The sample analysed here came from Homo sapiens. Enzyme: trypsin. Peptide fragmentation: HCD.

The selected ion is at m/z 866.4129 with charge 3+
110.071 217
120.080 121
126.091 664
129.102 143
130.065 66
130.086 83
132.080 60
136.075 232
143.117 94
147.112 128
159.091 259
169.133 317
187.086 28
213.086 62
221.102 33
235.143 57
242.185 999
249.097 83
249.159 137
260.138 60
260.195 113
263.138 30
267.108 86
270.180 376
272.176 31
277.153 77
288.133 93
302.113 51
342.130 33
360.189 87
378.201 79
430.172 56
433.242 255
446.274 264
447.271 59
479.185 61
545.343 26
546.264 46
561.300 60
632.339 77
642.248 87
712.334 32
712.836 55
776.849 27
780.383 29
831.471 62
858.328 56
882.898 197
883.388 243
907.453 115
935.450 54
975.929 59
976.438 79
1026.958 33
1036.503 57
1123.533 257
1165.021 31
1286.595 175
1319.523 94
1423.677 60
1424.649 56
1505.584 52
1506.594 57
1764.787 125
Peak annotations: 147.112 y1 +K, 260.195 y2 +L, 446.274 y3 +W, 561.300 y4 +D, 632.339 y5 +A, 907.453 y7 +FQ, 1036.503 y8 +E, 1123.533 y9 +S, 1286.595 y10 +Y, 712.334 y11^2 +H, 776.849 y12^2 +E, 1764.787 y14 +PD, 882.898 y14^2, 975.929 y15^2 +W, 270.180 b2 +K(+42.01)V, 433.242 b3 +Y, 129.102 y1-18, 130.086 y1-17, 143.117 a1, 242.185 a2, 213.086 internal PD, 235.143 internal VY-28, 249.097 internal EH-18, 249.159 internal YI-28, 260.138 internal TW-28, 263.138 internal VY, 267.108 internal EH, 277.153 internal YI, 288.133 internal TW, 302.113 internal DW, 342.130 internal PDE, 360.189 internal YIT-18, 378.201 internal YIT, 430.172 internal EHY, 479.185 internal PDEH, 642.248 internal PDEHY, 110.071 H immonium, 120.080 F immonium, 126.091 K(ac)-17 immonium, 136.075 Y immonium, 159.091 W immonium, 712.836 y11^2 13C, 976.438 y15^2 13C
Possible peptides: {"K(+42.01)VYITWPDEHYSEFQADWLK": 0.55, "(+42.01)-KVYITWPDEHYSEFQADWLK": 0.45}